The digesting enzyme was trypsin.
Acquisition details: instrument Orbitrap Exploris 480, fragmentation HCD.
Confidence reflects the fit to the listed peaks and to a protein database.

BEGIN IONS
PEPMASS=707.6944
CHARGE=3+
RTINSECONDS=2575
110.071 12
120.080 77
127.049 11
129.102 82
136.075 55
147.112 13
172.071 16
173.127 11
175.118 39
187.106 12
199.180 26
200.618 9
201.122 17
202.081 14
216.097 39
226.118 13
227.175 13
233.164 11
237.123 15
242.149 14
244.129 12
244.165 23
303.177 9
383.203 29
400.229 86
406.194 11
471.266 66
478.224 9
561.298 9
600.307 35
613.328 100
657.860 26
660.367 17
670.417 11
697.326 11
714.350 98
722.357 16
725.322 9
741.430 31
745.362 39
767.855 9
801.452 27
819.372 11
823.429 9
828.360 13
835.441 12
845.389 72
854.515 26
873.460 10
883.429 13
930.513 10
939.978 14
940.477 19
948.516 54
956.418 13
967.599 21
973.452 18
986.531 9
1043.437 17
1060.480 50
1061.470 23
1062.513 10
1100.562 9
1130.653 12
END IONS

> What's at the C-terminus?
Arginine [R].

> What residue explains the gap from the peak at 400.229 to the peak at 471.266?
Subtraction gives 71.037, which matches the residue mass of alanine (A) (71.037).

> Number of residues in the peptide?
The peptide has 19 residues.

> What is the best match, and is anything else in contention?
{"LLDKTVMFISQMNEAPGAR": 0.99}

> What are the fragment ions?
y1	175.12
y3	303.18
y4	400.23
y4^2+	200.62
y5	471.27
y6	600.31
y7	714.35
y8	845.39
y9	973.45
y10	1060.48
b2	227.18
b6	670.42
b7	801.45
b8	948.52
y4-NH3	383.20
y7-NH3	697.33
y8-NH3	828.36
y9-NH3	956.42
y9-H2O^2+	478.22
b8-H2O	930.51
a2	199.18
internal TV-CO	173.13
internal TV	201.12
internal SQ	216.10
internal APG	226.12
internal DK	244.13
F immonium	120.08